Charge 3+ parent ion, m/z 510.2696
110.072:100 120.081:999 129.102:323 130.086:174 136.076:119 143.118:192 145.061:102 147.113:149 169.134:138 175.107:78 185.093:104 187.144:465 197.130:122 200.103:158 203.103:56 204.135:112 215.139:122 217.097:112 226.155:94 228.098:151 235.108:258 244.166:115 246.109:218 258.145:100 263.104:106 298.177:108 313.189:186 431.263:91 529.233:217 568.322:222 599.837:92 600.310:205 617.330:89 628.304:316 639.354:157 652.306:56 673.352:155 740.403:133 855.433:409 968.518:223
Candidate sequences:
1. SGTLTTLDTAH[Carbamidomethyl]NLK (possible, 40%)
Precursor neutral mass: 1527.787 Da
Peak labels: y1 147.113, y4 568.322, y5 639.354, y6 740.403, y7 855.433, y8 968.518, b2 145.061, b3 246.109, y1-H2O 129.102, y1-NH3 130.086, b3-H2O 228.098, Imm-H 110.072

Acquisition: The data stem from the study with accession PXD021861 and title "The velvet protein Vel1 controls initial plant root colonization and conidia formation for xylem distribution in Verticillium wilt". Sample: Verticillium dahliae JR2. Sample details: strain: JR2; material: mycelium; medium: potato dextrose medium; time: 72 h growth; extract: GFP-Trap affinity pull-down. Proteolytic enzyme: trypsin. These spectra were measured on Q Exactive HF. Where isotope peaks gave a fragment's charge, it was converted to its singly charged m/z.